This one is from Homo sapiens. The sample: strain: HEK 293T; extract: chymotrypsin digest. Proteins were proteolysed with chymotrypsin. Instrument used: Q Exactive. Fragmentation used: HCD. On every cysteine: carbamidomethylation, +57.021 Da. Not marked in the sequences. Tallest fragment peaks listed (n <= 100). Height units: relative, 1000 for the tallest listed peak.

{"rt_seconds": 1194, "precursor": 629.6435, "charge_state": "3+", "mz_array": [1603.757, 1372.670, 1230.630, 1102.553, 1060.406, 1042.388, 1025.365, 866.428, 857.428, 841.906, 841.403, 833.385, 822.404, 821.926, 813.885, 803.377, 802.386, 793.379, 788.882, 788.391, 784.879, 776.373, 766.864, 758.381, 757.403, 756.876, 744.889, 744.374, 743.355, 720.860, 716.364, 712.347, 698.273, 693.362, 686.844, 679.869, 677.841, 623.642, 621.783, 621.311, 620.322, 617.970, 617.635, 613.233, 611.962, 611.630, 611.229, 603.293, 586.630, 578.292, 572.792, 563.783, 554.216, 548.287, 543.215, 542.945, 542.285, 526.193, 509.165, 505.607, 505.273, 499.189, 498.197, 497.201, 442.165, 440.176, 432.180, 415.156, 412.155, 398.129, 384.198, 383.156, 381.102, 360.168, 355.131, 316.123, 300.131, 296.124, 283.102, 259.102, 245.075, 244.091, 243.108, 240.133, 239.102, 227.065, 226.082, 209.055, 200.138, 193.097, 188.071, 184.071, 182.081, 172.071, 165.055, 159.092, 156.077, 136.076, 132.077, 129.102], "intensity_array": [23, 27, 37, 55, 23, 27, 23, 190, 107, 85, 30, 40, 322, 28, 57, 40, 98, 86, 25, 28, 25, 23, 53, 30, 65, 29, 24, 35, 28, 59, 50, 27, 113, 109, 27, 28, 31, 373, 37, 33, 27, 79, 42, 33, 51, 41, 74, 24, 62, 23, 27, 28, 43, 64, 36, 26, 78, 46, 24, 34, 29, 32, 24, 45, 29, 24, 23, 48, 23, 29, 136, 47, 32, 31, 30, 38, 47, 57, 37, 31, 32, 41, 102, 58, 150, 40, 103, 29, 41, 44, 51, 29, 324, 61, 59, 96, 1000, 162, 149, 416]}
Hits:
1. EDEKKARMGVVECAKH (99%)
PTMs: only the fixed ones; Theoretical neutral mass: 1885.9139 Da; Explained intensity: 36%; Bond coverage: 9 of 15; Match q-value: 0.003; Source protein: Proliferation-associated protein 2G4 (PA2G4, Q9UQ80); Residues: 284-299
Fragment annotation: y1 (156.077), b2-H2O (227.065), b2 (245.075), int CAK (360.168), y13^3+ (505.273), y13^3+ iso1 (505.607), y14^3+ (548.287), b10-H2O^2+ (563.783), b10^2+ (572.792), y15^3+ (586.630), precursor-H2O^3+ (623.642), b12-H2O^2+ (677.841), b12^2+ (686.844), y12^2+ (693.362), y6 (743.355), y13^2+ (757.403), b13^2+ (766.864), b14-H2O^2+ (793.379), b14^2+ (802.386), y14^2+ (821.926), b15-H2O^2+ (857.428), b15^2+ (866.428), b12 (1372.670), b14 (1603.757)